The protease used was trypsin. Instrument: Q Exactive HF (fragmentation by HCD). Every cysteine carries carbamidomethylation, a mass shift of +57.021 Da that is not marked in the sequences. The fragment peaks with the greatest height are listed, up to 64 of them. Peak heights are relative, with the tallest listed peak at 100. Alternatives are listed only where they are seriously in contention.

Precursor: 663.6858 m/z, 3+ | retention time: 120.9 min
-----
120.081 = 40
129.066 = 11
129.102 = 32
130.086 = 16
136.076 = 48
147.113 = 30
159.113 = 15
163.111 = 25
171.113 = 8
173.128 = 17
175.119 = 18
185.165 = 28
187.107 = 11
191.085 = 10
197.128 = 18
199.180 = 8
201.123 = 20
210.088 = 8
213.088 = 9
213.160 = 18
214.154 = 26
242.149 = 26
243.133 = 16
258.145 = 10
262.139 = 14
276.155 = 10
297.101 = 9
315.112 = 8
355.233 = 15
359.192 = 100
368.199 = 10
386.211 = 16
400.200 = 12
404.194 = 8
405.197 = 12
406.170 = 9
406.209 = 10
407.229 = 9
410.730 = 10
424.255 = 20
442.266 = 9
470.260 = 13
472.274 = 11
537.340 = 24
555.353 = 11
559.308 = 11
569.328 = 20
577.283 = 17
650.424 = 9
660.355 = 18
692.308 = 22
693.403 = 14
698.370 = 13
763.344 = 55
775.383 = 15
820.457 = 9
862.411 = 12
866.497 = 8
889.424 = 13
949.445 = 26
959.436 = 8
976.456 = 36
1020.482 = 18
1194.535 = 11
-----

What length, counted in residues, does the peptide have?
19 residues in total.

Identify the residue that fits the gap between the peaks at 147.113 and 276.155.
That is a gap of 129.042, so it matches glutamate (E) (residue mass 129.043).

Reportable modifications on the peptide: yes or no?
None.

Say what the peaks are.
147.113 y1, 276.155 y2, 405.197 y3, 577.283 y5, 692.308 y6, 763.344 y7, 862.411 y8, 949.445 y9, 1020.482 y10, 213.160 b2, 470.260 b4, 569.328 b5, 129.102 y1-H2O, 130.086 y1-NH3, 258.145 y2-H2O, 185.165 a2, 442.266 a4, 359.192 int. SIAS

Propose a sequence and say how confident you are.
VLEQVVTSIASVADTAEEK (prob. 99%)

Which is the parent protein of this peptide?
Importin-5 (IPO5, O00410), residues 508 to 526.